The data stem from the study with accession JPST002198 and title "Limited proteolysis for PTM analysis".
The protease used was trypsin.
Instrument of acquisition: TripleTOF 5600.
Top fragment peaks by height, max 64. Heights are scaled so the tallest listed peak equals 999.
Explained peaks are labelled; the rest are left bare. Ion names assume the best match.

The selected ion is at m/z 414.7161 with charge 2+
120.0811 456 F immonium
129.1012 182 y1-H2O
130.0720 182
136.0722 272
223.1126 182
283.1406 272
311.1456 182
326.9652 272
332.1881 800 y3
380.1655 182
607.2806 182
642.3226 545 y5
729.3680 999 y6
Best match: VSYFGQK [0.98]
Error: -0.1 ppm
Share of listed intensity explained: 63%
Backbone bonds with an ion: 3 of 6
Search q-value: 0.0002
Protein: Bifunctional aldehyde-alcohol dehydrogenase AdhE (adhE, P0A9Q8)
Protein positions: 382-388
Measured neutral mass: 827.418 Da
Residues whose order the peaks leave open: Y3-F4, G5-K7